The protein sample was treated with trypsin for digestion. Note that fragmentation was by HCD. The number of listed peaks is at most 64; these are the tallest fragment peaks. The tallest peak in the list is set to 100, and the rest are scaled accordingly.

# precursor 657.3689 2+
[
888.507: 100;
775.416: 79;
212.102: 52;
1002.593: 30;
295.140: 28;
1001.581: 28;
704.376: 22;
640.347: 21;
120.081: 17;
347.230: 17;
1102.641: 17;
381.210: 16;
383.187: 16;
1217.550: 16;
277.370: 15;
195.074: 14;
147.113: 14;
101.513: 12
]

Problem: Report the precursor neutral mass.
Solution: It comes to 1312.723 Da, via (m/z − 1.00728) × 2.

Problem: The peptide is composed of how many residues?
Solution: 12 residues long.

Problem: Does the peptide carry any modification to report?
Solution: No.

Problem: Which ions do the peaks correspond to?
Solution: [(147.11, "y1 +K"), (347.23, "y3 +SL"), (704.38, "y6 +EID"), (775.42, "y7 +A"), (888.51, "y8 +I"), (1001.58, "y9 +I"), (1102.64, "y10 +T"), (212.10, "b2 +NP"), (195.07, "b2-NH3"), (295.14, "b3-H2O"), (1002.59, "y9 isotope")]

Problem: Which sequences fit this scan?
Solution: NPTIIAEIDSLK (confidence 99%)